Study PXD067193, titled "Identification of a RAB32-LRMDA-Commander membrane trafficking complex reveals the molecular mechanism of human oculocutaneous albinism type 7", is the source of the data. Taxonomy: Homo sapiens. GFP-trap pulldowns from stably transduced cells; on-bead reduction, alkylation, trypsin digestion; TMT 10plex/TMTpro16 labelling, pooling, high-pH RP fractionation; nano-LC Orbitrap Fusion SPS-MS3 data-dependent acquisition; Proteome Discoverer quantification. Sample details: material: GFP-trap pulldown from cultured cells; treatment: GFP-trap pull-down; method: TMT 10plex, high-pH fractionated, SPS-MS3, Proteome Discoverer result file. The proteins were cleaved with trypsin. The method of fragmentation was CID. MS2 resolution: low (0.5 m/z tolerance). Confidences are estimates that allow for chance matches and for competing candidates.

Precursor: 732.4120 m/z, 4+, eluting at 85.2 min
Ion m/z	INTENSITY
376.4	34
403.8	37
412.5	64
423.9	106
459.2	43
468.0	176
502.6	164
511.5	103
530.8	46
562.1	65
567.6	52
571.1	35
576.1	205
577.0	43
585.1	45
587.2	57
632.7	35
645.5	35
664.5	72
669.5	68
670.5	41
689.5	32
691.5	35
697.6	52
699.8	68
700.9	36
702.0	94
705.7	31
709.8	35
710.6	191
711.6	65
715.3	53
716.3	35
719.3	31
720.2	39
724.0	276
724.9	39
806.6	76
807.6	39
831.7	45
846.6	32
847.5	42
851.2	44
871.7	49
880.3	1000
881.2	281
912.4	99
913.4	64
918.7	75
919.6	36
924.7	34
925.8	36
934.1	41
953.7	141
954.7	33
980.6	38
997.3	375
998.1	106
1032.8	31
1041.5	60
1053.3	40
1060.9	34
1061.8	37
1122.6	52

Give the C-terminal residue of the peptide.
The residue is lysine (K).

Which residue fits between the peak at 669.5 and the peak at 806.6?
The separation is 137.1, consistent with histidine (H) at residue mass 137.1.

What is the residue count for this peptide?
19 residues in total.

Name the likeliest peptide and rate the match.
[TMT6plex]-ILVNHQSFPNEENDVDK[TMT6plex]IK[TMT6plex]
Match probability: 99%

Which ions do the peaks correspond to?
376.4 y1, 846.6 y3, 423.9 y3^2+, 880.3 y11^2+, 953.7 y12^2+, 997.3 y13^2+, 669.5 b4, 806.6 b5, 468.0 b6^2+, 511.5 b7^2+, 576.1 b8-H2O^2+, 807.6 b5 M+1

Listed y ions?
y1, y3, y11, y12 and y13.

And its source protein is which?
Ras-related protein Rab-32 (RAB32, Q13637), residues 192 to 210.